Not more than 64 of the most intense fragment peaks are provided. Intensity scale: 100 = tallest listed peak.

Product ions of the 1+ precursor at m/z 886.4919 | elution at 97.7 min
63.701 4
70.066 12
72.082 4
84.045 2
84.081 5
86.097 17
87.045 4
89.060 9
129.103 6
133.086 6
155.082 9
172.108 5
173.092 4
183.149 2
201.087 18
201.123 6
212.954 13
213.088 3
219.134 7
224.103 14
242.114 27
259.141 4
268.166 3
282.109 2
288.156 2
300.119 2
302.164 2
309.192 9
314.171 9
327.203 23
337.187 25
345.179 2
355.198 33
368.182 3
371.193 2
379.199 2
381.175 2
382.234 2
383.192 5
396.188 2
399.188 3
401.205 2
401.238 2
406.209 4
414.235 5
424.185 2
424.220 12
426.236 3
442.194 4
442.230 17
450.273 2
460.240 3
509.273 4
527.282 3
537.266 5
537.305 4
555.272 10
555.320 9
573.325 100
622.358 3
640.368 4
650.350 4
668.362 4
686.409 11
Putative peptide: AELPGSLSL [99%]
Modified residues: none; Calculated monoisotopic mass: 885.4807 Da; Error: +4.4 ppm; Explained intensity: 59%; Bonds covered: 4 of 8; Order not fixed by the main ion series: A1-E2, P4-S6, S8-L9
Fragment annotation:
63.701 4 none
70.066 12 imm. P
72.082 4 none
84.045 2 imm. E-H2O
84.081 5 none
86.097 17 imm. L/I
87.045 4 none
89.060 9 none
129.103 6 none
133.086 6 none
155.082 9 none
172.108 5 none
173.092 4 a2
183.149 2 none
201.087 18 b2
201.123 6 y2-H2O
212.954 13 none
213.088 3 none
219.134 7 y2
224.103 14 int. PGS-H2O
242.114 27 int. PGS
259.141 4 none
268.166 3 int. LPG
282.109 2 none
288.156 2 int. SLS
300.119 2 none
302.164 2 none
309.192 9 none
314.171 9 b3
327.203 23 none
337.187 25 none
345.179 2 int. GSLS
355.198 33 int. LPGS
368.182 3 none
371.193 2 none
379.199 2 none
381.175 2 none
382.234 2 none
383.192 5 none
396.188 2 none
399.188 3 none
401.205 2 none
401.238 2 y4-H2O
406.209 4 none
414.235 5 none
424.185 2 none
424.220 12 none
426.236 3 none
442.194 4 none
442.230 17 int. PGSLS
450.273 2 none
460.240 3 none
509.273 4 none
527.282 3 a6
537.266 5 b6-H2O
537.305 4 none
555.272 10 b6
555.320 9 none
573.325 100 y6
622.358 3 none
640.368 4 a7
650.350 4 b7-H2O
668.362 4 b7
686.409 11 y7

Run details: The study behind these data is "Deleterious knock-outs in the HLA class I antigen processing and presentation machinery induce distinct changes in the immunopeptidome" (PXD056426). This sample is of Homo sapiens origin. Proteolytic digestion was not part of the sample preparation. Fragmentation: HCD; instrument: Q Exactive HF.